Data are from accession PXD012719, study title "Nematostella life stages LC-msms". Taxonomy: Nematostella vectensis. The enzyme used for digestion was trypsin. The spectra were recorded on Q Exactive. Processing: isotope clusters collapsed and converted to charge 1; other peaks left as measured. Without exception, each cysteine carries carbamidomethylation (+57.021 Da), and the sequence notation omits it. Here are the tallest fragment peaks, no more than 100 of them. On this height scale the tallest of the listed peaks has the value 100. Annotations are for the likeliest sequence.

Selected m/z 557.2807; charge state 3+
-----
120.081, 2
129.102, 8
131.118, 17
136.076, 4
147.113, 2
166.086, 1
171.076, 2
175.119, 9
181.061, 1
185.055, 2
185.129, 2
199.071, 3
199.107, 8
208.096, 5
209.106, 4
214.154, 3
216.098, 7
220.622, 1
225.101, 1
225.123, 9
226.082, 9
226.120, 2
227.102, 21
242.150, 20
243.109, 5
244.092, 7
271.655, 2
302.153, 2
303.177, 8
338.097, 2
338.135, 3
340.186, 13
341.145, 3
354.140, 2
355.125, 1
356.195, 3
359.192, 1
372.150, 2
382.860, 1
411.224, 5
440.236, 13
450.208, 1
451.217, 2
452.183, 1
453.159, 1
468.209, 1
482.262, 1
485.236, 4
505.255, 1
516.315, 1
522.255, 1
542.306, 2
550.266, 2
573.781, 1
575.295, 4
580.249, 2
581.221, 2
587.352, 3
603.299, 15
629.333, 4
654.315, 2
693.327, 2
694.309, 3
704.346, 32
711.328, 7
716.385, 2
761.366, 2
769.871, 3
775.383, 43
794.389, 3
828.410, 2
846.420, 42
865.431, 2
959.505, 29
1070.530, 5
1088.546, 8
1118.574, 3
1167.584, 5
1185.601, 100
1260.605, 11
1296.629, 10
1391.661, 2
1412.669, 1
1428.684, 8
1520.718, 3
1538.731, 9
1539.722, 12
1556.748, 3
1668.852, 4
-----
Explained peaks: 175.119 (y1), 303.177 (y2), 440.236 (y3), 220.622 (y3++), 603.299 (y4), 302.153 (y4++), 704.346 (y5), 775.383 (y6), 846.420 (y7), 959.505 (y8), 1088.546 (y9), 1185.601 (y10), 1428.684 (y12), 1556.748 (y13), 242.150 (b2), 356.195 (b3), 485.236 (b4), 711.328 (b6), 828.410 (y7-H2O), 1070.530 (y9-H2O), 1167.584 (y10-H2O), 1296.629 (y11-H2O), 1538.731 (y13-H2O), 1539.722 (y13-NH3), 769.871 (y13-H2O++), 225.123 (b2-NH3), 468.209 (b4-NH3), 694.309 (b6-NH3), 214.154 (a2), 185.129 (internal-LA), 199.107 (internal-EP-CO), 216.098 (internal-NE-CO), 226.082 (internal-NE-H2O), 227.102 (internal-EP), 243.109 (internal-QN), 244.092 (internal-NE), 340.186 (internal-PEL), 341.145 (internal-NEP), 354.140 (internal-QNE-H2O), 372.150 (internal-QNE), 411.224 (internal-PELA), 482.262 (internal-PELAA), 136.076 (Y immonium)
What it could be: {"IQNEPELAATYHQR": "99%"}
PTMs: none
Calculated monoisotopic mass: 1668.8220 Da
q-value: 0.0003
Protein: PB1 domain-containing protein (NEMVEDRAFT_v1g243127, A7S631)
Order taken from the database: none